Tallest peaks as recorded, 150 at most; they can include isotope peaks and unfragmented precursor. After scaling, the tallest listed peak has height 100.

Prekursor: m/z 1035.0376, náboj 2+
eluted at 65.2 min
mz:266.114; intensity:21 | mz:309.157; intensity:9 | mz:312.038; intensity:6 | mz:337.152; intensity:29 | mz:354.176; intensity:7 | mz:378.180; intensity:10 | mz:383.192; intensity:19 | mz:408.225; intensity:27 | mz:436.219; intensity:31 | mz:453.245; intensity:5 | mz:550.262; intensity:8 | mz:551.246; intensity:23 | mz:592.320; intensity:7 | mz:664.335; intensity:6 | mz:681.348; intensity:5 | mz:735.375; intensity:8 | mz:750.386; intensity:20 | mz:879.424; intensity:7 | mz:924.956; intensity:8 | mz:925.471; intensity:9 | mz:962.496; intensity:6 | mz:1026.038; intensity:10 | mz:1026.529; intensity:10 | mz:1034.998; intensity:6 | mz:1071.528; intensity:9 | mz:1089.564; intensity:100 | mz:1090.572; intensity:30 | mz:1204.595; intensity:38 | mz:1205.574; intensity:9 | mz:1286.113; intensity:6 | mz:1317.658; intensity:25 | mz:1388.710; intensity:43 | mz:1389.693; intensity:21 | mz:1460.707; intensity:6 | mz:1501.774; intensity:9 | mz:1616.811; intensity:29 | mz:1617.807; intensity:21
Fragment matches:
b3-NH3: 266.114
b4-NH3: 337.152
b4: 354.176
y3: 378.180
internal PAVD: 383.192
b5-NH3: 436.219
b5: 453.245
b6-H2O: 550.262
b6-NH3: 551.246
y5: 592.320
b7-NH3: 664.335
b7: 681.348
b8-NH3: 735.375
y7: 750.386
y8: 879.424
b10-H2O: 962.496
precursor-H2O^2+: 1026.038
y10: 1089.564
y10 M+1: 1090.572
y11: 1204.595
y12: 1317.658
y13: 1388.710
b15-NH3: 1460.707
y14: 1501.774
y15: 1616.811
y15 M+1: 1617.807
Proposed sequence: QGPAVDIALDPLEGTTIC(+57.02)AK, probability 99%
Calculated monoisotopic mass: 2068.0511 Da | Protein match: Fructose-1,6-bisphosphatase (glpX, Q57CM3) | Protein positions: 87-106 | Neutral mass: 2068.061 Da

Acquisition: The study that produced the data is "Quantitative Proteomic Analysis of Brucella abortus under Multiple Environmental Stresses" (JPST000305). The sample was sourced from Brucella abortus. Experimental condition: strain: 104-M; material: cells. Proteolytic enzyme: trypsin. Instrument: Q Exactive.